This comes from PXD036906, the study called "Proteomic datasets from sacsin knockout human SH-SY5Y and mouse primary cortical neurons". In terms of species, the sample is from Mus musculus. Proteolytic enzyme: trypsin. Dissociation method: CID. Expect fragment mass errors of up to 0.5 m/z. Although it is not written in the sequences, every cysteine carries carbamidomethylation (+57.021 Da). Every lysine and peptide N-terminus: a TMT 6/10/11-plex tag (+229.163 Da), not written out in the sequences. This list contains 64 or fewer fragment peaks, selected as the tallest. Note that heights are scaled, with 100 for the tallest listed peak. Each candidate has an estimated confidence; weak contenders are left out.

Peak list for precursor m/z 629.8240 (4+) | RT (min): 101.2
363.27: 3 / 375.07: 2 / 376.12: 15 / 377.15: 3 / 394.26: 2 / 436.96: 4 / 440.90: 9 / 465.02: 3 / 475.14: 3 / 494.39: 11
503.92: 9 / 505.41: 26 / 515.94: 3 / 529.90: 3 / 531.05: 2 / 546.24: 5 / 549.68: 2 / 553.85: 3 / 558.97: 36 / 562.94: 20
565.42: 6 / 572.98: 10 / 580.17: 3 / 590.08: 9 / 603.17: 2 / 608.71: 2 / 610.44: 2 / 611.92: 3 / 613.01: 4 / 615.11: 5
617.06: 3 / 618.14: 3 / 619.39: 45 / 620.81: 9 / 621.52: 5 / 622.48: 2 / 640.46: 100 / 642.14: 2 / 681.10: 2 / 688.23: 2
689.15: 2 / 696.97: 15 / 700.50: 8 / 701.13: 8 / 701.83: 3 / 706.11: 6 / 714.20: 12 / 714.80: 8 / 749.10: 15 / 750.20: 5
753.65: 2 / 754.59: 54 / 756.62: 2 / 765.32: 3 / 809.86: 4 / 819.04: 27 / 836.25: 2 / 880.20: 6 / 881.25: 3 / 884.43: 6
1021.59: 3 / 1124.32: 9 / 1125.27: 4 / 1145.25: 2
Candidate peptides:
1. YLDQMEDLYEDFHIVK: 99%
Modified residues: only the fixed ones | Chemical formula: C110[13C]8H176N22[15N]2O34S | Theoretical neutral mass: 2515.2711 Da | Matched intensity: 63% | Backbone bonds with an ion: 9 of 15 | From protein: ATPase GET3 (Get3, O54984) | Residues: 302-317 | Protein's organism: Mus musculus | Observed mass: 2515.267 Da | Stretches of unproven order: Y1-Q4, D11-I14
Fragment annotation: 376.12 -> y1 | 377.15 -> y1 iso1 | 440.90 -> b5(2+) | 475.14 -> y2 | 494.39 -> y6(2+) | 558.97 -> y7(2+) | 590.08 -> y12(3+) | 619.39 -> b8(2+) | 640.46 -> y8(2+) | 696.97 -> y9(2+) | 749.10 -> b4 | 750.20 -> b4 iso1 | 754.59 -> y10(2+) | 765.32 -> b10(2+) | 819.04 -> y11(2+) | 880.20 -> b5 | 881.25 -> b5 iso1 | 884.43 -> y12(2+) | 1124.32 -> b7 | 1125.27 -> b7 iso1